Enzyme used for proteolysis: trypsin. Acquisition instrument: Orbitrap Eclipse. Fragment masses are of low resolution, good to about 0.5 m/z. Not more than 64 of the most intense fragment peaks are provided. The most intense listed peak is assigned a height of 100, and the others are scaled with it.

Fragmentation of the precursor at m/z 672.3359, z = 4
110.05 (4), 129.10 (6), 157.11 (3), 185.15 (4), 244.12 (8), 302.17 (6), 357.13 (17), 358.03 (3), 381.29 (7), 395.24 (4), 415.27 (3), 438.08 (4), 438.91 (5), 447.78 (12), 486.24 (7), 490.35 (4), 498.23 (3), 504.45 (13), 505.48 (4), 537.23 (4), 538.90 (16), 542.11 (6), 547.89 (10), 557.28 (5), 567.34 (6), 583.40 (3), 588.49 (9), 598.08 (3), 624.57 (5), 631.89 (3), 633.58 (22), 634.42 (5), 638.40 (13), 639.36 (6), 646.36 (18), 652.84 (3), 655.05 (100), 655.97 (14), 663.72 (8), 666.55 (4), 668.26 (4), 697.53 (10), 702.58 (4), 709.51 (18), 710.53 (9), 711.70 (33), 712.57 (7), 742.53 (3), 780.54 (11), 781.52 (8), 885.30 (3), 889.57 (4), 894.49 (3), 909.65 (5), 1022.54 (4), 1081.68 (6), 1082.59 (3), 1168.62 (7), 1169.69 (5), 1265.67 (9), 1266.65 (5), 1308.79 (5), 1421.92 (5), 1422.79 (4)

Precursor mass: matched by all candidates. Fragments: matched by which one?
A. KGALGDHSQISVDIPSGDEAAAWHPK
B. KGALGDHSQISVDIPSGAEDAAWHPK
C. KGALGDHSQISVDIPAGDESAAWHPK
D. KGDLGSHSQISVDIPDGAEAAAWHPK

KGALGDHSQISVDIPSGDEAAAWHPK, option A. Matched ions (b and y): 25 for A, 22 for B, 21 for C and 10 for D.

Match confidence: very high
Annotation: 110.05 imm(H), 244.12 y2, 381.29 y3, 447.78 b9(2+), 504.45 b10(2+), 538.90 b11-H2O(2+), 547.89 b11(2+), 567.34 y4, 588.49 b12-H2O(2+), 633.58 y12(2+), 638.40 y5, 639.36 y5 iso1, 655.05 b13(2+), 702.58 b14-H2O(2+), 709.51 y6, 710.53 y6 iso1, 711.70 b14(2+), 780.54 y7, 889.57 b18(2+), 894.49 b9, 909.65 y8, 1081.68 y10, 1082.59 y10 iso1, 1168.62 y11, 1169.69 y11 iso1, 1265.67 y12, 1266.65 y12 iso1, 1308.79 b13, 1421.92 b14, 1422.79 b14 iso1